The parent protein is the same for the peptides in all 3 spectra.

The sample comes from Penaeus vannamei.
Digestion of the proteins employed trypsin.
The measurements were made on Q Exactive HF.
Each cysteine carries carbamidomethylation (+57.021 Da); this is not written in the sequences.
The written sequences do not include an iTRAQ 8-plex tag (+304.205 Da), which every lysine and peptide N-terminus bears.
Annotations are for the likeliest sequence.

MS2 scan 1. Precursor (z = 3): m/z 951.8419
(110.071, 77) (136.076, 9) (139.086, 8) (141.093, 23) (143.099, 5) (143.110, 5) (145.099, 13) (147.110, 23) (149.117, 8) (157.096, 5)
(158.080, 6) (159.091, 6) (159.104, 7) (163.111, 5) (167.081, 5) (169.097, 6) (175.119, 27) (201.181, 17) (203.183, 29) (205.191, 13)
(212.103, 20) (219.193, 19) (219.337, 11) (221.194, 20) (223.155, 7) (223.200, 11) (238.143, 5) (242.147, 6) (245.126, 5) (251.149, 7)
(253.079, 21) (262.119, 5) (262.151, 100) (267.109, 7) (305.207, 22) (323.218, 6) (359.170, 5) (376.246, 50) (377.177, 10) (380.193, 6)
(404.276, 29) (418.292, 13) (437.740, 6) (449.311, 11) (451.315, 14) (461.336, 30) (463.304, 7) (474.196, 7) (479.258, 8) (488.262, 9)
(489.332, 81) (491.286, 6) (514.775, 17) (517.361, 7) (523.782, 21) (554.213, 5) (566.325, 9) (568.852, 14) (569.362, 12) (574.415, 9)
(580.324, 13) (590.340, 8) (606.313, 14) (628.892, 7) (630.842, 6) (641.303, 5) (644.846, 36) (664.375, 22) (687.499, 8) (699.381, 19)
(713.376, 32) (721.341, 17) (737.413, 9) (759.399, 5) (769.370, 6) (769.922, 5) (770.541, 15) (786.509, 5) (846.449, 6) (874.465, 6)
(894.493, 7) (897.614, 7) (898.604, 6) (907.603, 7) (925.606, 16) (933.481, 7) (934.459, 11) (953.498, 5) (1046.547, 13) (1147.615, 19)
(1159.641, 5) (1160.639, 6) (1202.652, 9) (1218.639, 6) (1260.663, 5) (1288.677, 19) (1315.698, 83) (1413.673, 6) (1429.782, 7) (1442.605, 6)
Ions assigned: 1315.698 is y12+; 110.071 is immonium H; 644.846 is b9++; 713.376 is b10++; 404.276 is b1+; 175.119 is y1+; 664.375 is y5+; 523.782 is b7++; 1288.677 is b9+; 1147.615 is y10+; 514.775 is b7-H2O++; 1046.547 is b7+; 580.324 is b8++; 737.413 is b4+; 488.262 is b6++; 136.076 is immonium Y; 590.340 is b3+; 479.258 is b6-H2O++; 1218.639 is y11+; 380.193 is int(LEH); 1160.639 is b8+ 13C; 437.740 is b5++; 874.465 is b5+; 769.922 is b11++; 1159.641 is b8+
Possible identities: {"VGEFHTALEHLPAPAVTDNVYIR": "99%"}

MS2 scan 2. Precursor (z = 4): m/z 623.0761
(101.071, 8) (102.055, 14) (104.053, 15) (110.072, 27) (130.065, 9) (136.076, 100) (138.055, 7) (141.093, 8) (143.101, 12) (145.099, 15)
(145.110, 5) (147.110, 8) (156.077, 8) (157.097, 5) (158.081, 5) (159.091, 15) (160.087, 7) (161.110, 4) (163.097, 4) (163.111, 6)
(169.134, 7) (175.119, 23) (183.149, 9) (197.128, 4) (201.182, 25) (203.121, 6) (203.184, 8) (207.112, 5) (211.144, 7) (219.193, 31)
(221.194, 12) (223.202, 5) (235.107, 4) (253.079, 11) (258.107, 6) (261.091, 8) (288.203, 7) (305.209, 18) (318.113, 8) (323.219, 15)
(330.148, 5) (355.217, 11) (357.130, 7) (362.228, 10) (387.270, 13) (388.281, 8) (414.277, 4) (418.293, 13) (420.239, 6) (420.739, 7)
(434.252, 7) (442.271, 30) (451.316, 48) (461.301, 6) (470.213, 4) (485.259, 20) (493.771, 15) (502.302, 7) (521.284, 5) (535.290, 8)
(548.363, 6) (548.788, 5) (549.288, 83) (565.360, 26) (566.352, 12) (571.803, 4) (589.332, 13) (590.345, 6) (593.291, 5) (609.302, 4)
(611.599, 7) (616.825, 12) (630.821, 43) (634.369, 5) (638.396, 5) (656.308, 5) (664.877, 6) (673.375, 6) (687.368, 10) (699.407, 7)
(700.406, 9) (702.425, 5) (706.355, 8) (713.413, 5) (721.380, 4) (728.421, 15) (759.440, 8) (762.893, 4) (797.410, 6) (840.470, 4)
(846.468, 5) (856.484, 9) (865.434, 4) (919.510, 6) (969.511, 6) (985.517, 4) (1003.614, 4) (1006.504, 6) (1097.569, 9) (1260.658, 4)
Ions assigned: 136.076 is immonium Y; 549.288 is b7++; 451.316 is y1+; 630.821 is b8++; 442.271 is b1+; 110.072 is immonium H; 565.360 is y2+; 485.259 is b6++; 104.053 is immonium M; 728.421 is y3+; 102.055 is immonium E; 355.217 is b4++; 687.368 is b9++; 1097.569 is b7+; 856.484 is y5+; 101.071 is immonium Q; 318.113 is int(MEG); 261.091 is int(ME); 420.739 is b5++; 169.134 is int(PV-CO); 969.511 is b6+; 258.107 is int(EQ); 638.396 is b3+; 656.308 is int(PVAMEQ); 207.112 is int(AY-CO); 235.107 is int(AY); 985.517 is y6+; 840.470 is b5+; 414.277 is a1+; 197.128 is int(PV)
Possible identities: {"HPVAMEQYLMEGAYNK": "99%"}

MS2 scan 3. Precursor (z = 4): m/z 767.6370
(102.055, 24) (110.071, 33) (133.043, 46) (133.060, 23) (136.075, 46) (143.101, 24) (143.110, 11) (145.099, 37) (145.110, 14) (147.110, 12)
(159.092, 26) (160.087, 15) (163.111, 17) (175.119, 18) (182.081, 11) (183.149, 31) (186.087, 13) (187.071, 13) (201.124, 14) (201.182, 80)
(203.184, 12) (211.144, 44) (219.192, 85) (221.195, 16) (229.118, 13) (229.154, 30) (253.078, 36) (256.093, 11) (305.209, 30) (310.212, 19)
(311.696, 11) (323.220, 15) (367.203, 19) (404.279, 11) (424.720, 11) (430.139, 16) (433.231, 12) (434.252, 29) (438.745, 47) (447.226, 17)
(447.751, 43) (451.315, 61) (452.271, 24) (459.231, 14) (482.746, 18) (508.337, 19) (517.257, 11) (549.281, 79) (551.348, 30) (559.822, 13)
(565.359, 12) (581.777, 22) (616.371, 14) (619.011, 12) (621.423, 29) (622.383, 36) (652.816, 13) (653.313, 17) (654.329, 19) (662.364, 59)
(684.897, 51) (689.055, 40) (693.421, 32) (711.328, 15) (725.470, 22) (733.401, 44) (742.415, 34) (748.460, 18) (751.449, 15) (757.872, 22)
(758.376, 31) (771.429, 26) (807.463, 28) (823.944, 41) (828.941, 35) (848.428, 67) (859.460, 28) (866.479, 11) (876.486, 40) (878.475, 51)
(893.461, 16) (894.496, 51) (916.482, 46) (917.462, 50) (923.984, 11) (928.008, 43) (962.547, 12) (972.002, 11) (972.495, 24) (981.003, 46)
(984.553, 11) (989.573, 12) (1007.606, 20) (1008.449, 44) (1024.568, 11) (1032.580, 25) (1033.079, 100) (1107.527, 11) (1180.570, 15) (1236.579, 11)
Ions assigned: 549.281 is b2+; 848.428 is b5+; 451.315 is y1+; 662.364 is b3+; 684.897 is y9++; 136.075 is immonium Y; 981.003 is y14++; 916.482 is y13++; 133.043 is immonium C(cam); 1008.449 is b6+; 733.401 is b4+; 823.944 is y11++; 742.415 is y10++; 110.071 is immonium H; 305.209 is tag ion; 621.423 is y3+; 434.252 is b1+; 859.460 is y12++; 102.055 is immonium E; 972.495 is y14-NH3++; 654.329 is y14+++; 508.337 is y2+; 616.371 is y8++; 559.822 is y7++; 962.547 is y6+; 972.002 is y14-H2O++; 1107.527 is b7+; 1236.579 is b8+
Possible identities: {"EDIADCVENAYDHIRPEDIGK": "99%"}

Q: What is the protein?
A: 26S proteasome non-ATPase regulatory subunit 8 (C7M84_002548, A0A423TQK4).

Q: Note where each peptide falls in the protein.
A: VGEFHTALEHLPAPAVTDNVYIR (124-146), HPVAMEQYLMEGAYNK (147-162), EDIADCVENAYDHIRPEDIGK (188-208).

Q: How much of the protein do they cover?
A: Sequence coverage: 60/268 residues, 22%.